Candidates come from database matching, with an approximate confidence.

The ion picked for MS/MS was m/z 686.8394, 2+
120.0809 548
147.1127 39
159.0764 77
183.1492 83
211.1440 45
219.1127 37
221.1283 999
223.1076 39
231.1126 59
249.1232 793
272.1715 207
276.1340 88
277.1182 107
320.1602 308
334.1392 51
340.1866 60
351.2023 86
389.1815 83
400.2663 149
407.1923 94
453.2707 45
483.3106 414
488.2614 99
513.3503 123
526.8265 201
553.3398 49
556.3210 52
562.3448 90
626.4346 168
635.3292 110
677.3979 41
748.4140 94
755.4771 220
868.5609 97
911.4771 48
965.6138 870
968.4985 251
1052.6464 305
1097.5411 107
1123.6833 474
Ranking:
1. GAFEGYIFHGFK, high, 99%
Calculated mass: 1371.6612 Da | Share of listed intensity explained: 19% | Bonds covered: 8 of 11 | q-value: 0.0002 | Stretches of unproven order: G1-F3, G10-F11
Ion assignments: Imm-F at 120.0809; y1 at 147.1127; b3 at 276.1340; y3 at 351.2023; y4 at 488.2614; y5 at 635.3292; y6 at 748.4140; y7 at 911.4771; y8 at 968.4985; y9 at 1097.5411

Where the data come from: The sample derives from Phaffia rhodozyma. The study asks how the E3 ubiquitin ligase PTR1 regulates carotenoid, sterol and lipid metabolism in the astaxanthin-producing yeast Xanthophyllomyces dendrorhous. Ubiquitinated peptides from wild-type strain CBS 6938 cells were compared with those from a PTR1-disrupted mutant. The sample: strain: CBS 6938; genotype: wild type; material: cells; time: 12 h culture; extract: K-ε-GG ubiquitin remnant peptide enrichment. Protease: trypsin. Precursors were fragmented using HCD; instrument: Q Exactive HF-X.